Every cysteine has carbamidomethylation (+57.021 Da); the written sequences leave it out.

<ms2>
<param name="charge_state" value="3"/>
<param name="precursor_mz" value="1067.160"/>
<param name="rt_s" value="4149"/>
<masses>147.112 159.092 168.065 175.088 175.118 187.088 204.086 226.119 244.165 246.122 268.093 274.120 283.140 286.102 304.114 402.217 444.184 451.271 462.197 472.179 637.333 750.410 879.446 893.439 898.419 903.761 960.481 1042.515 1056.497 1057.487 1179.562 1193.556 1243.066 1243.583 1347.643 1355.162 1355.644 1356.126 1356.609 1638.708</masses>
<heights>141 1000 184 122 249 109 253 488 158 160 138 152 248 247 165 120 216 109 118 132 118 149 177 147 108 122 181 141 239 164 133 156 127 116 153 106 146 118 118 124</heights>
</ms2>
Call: ESSWPQGFGQLTQLGM(ox)EQHYELGEYIR
Conf.: probable
Mods: oxidation on M16 | Calculated mass: 3198.4717 Da | Bonds covered: 9 of 26 | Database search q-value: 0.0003 | Organism: Homo sapiens | Stretches of unproven order: E1-S3, P5-Q18, G23-E24, Y25-I26
Assignments:
159.092	imm W
175.118	y1
283.140	int(PQG)
286.102	b3-H2O
879.446	y7
304.114	b3
750.410	y6
1355.644	y23^2
1042.515	y8
1179.562	y9
472.179	b4-H2O
637.333	y5
451.271	y3

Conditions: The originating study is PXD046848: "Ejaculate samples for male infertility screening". The sample analysed here came from Homo sapiens. Conditions of this sample: material: seminal plasma; clinical group: healthy normozoospermic fertile. The sample was digested using trypsin. MS instrument: Q Exactive HF.